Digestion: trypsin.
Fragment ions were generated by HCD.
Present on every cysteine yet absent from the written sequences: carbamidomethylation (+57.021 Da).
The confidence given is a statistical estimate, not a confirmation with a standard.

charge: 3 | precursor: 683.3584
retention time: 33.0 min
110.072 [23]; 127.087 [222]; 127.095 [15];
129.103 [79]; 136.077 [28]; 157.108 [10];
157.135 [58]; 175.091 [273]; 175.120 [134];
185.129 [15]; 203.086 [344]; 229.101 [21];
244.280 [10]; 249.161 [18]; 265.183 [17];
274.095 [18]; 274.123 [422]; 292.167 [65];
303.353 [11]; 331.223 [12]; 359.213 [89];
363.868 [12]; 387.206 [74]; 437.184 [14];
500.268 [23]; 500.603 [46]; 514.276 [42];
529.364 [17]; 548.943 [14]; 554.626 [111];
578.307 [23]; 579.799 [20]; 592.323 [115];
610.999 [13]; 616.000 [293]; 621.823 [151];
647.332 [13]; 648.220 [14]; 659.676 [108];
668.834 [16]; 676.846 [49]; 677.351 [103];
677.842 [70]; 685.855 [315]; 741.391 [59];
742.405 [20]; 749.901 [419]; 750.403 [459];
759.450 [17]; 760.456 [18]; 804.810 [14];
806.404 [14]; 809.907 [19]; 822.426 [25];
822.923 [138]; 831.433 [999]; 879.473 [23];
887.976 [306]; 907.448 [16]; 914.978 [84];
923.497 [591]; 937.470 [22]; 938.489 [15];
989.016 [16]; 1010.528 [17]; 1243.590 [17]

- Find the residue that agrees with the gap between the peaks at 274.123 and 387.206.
  Taking the difference yields 113.083, in agreement with leucine or isoleucine (L/I), residue mass 113.084.

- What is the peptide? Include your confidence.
  AMAIYKQSQHMTEVVRR - 99%

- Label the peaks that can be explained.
  831.433	y13++
923.497	y15++
750.403	y12++ 13C
274.123	b3
749.901	y12++
203.086	b2
685.855	y11++
887.976	y14++
616.000	y15+++
175.091	a2
621.823	y10++
822.923	y13-NH3++
175.120	y1
592.323	y14+++
659.676	y16+++
677.351	precursor-H2O+++
359.213	a4
914.978	y15-NH3++
387.206	b4
292.167	internal YK
741.391	y12-NH3++
157.135	internal AI-CO
676.846	y11-H2O++
514.276	y8++
136.077	Imm-Y
822.426	y13-H2O++
578.307	y9++
110.072	Imm-H
879.473	y14-NH3++
937.470	b16++
579.799	b10++
759.450	y6
265.183	y4++
1010.528	y8-NH3
529.364	y4
989.016	y16++
185.129	internal AI
331.223	y2
157.108	y1-H2O